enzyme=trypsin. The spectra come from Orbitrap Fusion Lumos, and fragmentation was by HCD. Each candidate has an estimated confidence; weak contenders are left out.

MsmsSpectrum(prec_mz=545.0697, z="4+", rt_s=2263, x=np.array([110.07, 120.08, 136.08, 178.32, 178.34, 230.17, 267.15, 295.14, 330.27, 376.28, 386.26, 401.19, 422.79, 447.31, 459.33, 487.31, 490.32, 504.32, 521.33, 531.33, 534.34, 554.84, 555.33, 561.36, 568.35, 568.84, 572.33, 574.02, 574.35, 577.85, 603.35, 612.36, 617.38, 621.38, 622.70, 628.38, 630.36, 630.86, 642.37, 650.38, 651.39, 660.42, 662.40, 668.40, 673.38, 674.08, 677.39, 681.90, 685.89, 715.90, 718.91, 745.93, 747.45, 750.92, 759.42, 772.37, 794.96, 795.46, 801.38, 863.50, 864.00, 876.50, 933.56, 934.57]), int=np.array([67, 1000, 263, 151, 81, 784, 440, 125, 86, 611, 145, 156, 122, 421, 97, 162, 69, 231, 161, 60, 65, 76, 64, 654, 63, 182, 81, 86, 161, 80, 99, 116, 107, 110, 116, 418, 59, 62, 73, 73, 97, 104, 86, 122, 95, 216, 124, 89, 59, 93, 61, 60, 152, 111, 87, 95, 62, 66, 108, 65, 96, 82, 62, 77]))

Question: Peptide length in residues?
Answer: Length: 12 residues.

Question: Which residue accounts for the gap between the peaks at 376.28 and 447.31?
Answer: The step is 71.03; alanine (A) has residue mass 71.04 and matches it.

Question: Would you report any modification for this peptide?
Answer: Yes, the peptide bears a TMT 6/10/11-plex tag on K4, a TMT 6/10/11-plex tag on K6 and a TMT 6/10/11-plex tag on K12.

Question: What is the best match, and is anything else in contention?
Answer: FFYK[+229.1629]EK[+229.1629]ESVNAK[+229.1629], 99%

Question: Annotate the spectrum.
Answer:
| m/z | ion |
|---|---|
| 120.08 | imm F |
| 136.08 | imm Y |
| 230.17 | tag ion |
| 267.15 | a2 |
| 295.14 | b2 |
| 376.28 | y1 |
| 447.31 | y2 |
| 487.31 | internal K[+229.1629]E |
| 521.33 | internal YK[+229.1629] |
| 561.36 | y3 |
| 574.02 | y9+++ |
| 574.35 | y9+++ isotope |
| 617.38 | y7++ |
| 628.38 | y10+++ |
| 642.37 | b6-H2O++ |
| 651.39 | b6++ |
| 660.42 | y4 |
| 668.40 | internal FYK[+229.1629] |
| 673.38 | y8-NH3++ |
| 677.39 | y11+++ |
| 681.90 | y8++ |
| 715.90 | b7++ |
| 747.45 | y5 |
| 750.92 | b8-NH3++ |
| 759.42 | b8++ |
| 876.50 | y6 |
| 933.56 | y10-NH3++ |

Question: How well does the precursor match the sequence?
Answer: Calc. m/z 545.0698, error -0.2 ppm.

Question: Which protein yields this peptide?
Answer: Ubiquitin carboxyl-terminal hydrolase 14 (USP14, P54578), residues 331 to 342.

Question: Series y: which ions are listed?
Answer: y1, y2, y3, y4, y5, y6, y7, y8, y9, y10 and y11.

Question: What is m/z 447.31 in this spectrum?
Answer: Ion: y2. m/z: 447.31. Corresponds to the last 2 residues (AK), charge 1+.